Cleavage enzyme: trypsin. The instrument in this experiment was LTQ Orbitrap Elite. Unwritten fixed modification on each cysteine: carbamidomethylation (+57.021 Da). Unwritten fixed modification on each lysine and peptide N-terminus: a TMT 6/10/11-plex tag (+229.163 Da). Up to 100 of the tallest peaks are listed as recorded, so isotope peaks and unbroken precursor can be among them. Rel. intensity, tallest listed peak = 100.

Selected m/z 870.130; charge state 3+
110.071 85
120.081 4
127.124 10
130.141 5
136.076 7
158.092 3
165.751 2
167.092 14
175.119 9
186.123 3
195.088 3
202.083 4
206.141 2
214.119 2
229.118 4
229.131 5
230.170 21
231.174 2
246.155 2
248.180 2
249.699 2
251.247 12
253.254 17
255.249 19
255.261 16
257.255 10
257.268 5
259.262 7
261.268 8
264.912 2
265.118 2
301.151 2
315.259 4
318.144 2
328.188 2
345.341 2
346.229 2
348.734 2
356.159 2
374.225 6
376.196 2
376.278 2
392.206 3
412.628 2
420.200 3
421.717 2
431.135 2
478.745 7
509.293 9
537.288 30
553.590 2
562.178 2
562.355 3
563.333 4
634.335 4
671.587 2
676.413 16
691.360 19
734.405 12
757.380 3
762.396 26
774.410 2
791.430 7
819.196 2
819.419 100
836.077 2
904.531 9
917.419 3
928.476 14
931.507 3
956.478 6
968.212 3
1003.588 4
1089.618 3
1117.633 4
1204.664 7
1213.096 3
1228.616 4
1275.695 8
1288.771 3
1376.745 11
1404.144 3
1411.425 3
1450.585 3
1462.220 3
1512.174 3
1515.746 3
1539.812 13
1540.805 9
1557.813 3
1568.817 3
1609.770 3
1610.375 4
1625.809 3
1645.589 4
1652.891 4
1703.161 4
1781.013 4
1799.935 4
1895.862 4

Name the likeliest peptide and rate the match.
GSYPGAGHIYTASNVLDIIGFAR (99%)

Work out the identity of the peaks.
mz,ion
175.119,y1
246.155,y2
563.333,y5
676.413,y6
791.430,y7
904.531,y8
1003.588,y9
1117.633,y10
1204.664,y11
1275.695,y12
1376.745,y13
1539.812,y14
1652.891,y15
374.225,b2
537.288,b3
634.335,b4
691.360,b5
762.396,b6
819.419,b7
956.478,b8
478.745,b8^2+
158.092,y1-NH3
229.131,y2-NH3
376.196,y3-NH3
774.410,y7-NH3
1799.935,b16-H2O
346.229,a2
509.293,a3
734.405,a6
928.476,a8
167.092,internal GH-CO
186.123,internal NV-CO
195.088,internal GH
202.083,internal SN
214.119,internal NV
229.118,internal LD
265.118,internal YT
301.151,internal SNV
318.144,internal YPG
328.188,internal VLD
420.200,internal PGAGH
110.071,Imm-H
120.081,Imm-F
136.076,Imm-Y
230.170,cleaved tag
127.124,tag reporter
130.141,tag reporter
231.174,cleaved tag 13C
1540.805,y14 13C